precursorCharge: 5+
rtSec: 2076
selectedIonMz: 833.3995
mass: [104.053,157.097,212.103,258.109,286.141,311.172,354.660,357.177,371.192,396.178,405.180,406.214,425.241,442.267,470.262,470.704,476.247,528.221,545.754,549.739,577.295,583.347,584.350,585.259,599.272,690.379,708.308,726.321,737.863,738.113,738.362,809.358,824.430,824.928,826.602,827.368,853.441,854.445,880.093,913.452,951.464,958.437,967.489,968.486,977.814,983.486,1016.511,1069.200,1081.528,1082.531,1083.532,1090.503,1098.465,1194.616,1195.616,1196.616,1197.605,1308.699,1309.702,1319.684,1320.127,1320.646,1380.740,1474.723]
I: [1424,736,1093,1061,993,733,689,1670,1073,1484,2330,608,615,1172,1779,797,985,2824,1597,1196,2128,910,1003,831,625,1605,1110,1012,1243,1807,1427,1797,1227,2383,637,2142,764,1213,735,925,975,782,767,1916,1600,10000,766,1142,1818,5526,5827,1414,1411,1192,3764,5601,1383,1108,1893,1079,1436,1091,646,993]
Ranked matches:
  HGAFDPTTMGTVPNVGLMAQKAEEYGSHDKTFEIANNGK (weak)
Measured neutral mass: 4161.961 Da
Annotated peaks:
104.053 imm M
311.172 int(VPN)
354.660 b7-H2O++
405.180 b8-H2O++
470.704 b9-H2O++
528.221 b5
549.739 b11-H2O++
599.272 b12-H2O++
708.308 b7-H2O
726.321 b7
809.358 b8-H2O
827.368 b8
880.093 y24+++
983.486 y27+++
1016.511 y28+++
1069.200 y30+++
1098.465 b11-H2O
1474.723 y27++
Likely interfering peptide: VGEALLNNYITATER (2+, m/z 832.44): b2 157.097, b3 286.141, b4 357.177, b5 470.262, y4 476.247, y5 577.295, b6 583.347, y6 690.379, y7 853.441, y8 967.489, y9 1081.528, y10 1194.616

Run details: Species in the dataset: Cellulophaga lytica and Pseudosulfitobacter pseudonitzschiae. Cleaved with trypsin. Fragment spectra were generated by HCD and measured on Orbitrap Exploris 480.